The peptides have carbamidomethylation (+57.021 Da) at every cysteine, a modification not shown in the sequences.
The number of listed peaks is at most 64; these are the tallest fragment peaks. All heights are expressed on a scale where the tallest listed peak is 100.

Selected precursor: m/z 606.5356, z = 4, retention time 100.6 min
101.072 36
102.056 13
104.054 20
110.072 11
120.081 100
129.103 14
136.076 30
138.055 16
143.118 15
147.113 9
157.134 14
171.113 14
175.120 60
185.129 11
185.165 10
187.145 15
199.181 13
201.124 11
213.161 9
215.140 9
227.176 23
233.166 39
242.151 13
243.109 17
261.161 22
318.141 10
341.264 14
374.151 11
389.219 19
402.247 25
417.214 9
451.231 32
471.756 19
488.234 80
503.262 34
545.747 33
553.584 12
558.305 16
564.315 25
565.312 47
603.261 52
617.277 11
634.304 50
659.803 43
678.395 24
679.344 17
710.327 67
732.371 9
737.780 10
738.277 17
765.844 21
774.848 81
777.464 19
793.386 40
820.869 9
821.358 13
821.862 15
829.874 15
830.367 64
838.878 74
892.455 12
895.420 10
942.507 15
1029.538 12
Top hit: FIQNMIQETLDDFREACHR [0.99]
Elemental formula: C103H159N31O33S2 | Mass error: -1.0 ppm | Explained intensity: 63% | Bonds covered: 12 of 18 | Source protein: Protein NEDD1 (NEDD1, Q8NHV4) | Residues: 591-609 | Species: Homo sapiens | Observed mass: 2422.113 Da
Labelled peaks: 175.120 [y1 +R], 488.234 [y7++], 545.747 [y8++ +D], 603.261 [y9++ +D], 659.803 [y10++ +L], 710.327 [y11++ +T], 774.848 [y12++ +E], 838.878 [y13++ +Q], 895.420 [y14++ +I], 261.161 [b2 +FI], 389.219 [b3 +Q], 503.262 [b4 +N], 634.304 [b5 +M], 765.844 [y12-H2O++], 829.874 [y13-H2O++], 830.367 [y13-NH3++], 617.277 [b5-NH3], 233.166 [a2], 187.145 [int. TL-CO], 215.140 [int. TL], 242.151 [int. IQ], 243.109 [int. QN], 374.151 [int. QNM], 101.072 [imm(Q)], 102.056 [imm(E)], 104.054 [imm(M)], 110.072 [imm(H)], 120.081 [imm(F)]

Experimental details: The specimen is from Homo sapiens. Recorded for this sample: material: bladder tissue; method: LC-MS/MS, Q Exactive HF. The digest was prepared with trypsin. Frag. method: HCD.